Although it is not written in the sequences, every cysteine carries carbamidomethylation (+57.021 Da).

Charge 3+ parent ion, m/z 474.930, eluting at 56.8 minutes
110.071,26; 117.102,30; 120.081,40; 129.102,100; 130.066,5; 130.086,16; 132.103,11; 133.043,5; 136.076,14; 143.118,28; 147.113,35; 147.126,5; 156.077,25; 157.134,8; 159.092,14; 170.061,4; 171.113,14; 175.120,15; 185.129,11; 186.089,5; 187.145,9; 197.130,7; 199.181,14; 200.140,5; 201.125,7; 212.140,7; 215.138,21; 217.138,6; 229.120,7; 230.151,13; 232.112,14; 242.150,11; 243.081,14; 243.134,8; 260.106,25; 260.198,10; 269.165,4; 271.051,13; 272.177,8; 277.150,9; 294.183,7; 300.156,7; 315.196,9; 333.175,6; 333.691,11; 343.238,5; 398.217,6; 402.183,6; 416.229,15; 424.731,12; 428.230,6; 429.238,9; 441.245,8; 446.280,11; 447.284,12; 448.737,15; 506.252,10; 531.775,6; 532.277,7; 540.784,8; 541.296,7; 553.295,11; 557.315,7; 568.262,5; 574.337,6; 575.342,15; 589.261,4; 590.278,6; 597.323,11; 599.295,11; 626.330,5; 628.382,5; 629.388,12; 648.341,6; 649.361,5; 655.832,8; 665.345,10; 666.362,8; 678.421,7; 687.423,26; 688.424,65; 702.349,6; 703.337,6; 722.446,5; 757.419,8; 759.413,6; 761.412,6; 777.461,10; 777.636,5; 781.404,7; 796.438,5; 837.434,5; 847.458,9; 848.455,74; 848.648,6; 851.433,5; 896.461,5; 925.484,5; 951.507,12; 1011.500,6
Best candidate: TKIEGLDIHFIH, 99%
Modified residues: none
Chemical formula: C66H103N17O18
Calculated monoisotopic mass: 1421.7667 Da
Cleavages seen: 9 of 11
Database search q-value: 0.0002
Species: Mus musculus
Neutral mass: 1421.768 Da
Fragment ions:
y1	156.08
y2	269.17
y3	416.23
y4	553.30
y4^2	277.15
y5	666.36
y5^2	333.69
y6	781.40
y8	951.51
y9^2	540.78
y10^2	597.32
b2	230.15
b3	343.24
b7	757.42
y9-18^2	531.78
b2-18	212.14
immonium H	110.07
immonium F	120.08
y9-18^2 M+1	532.28

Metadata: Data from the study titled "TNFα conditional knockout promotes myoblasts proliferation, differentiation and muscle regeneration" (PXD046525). Species: Mus musculus. Sample details: material: primary myoblasts; genotype: floxed control (Tnf flox); time: 2 days differentiation; extract: cytoplasmic protein fraction. Proteolysis was carried out with trypsin. Instrument used: Orbitrap Exploris 480. Fragmentation used: HCD.